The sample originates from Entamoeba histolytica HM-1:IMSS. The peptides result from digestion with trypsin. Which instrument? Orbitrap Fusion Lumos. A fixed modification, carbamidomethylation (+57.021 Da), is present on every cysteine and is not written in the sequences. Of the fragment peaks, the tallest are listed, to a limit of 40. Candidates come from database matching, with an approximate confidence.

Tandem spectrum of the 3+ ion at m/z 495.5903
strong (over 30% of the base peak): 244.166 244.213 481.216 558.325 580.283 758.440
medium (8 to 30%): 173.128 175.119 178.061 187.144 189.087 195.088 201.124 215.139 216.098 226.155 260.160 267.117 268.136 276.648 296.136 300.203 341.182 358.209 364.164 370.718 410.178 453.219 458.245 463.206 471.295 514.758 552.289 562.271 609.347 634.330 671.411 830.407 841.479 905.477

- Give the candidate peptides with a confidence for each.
  GHTNAVM[Oxidation]SLSLNPK (99%)

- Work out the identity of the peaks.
  b5: 481.22
y2: 244.17
y5: 558.33
b6: 580.28
y7: 758.44
b2: 195.09
y3: 358.21
internal-SL-CO: 173.13
b5-H2O: 463.21
internal-SL: 201.12
y6: 671.41
y3-NH3: 341.18
a5: 453.22
y8-CH4SO: 841.48
y8: 905.48
b6-H2O: 562.27
y2-H2O: 226.16
a6: 552.29
b4: 410.18
y7-H2O++: 370.72
b7++: 364.16
y4: 471.30
internal-TN: 216.10
b3: 296.14

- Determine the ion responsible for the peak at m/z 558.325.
  Identity of m/z 558.325: y5 - the last 5 residues (SLNPK), charge 1+.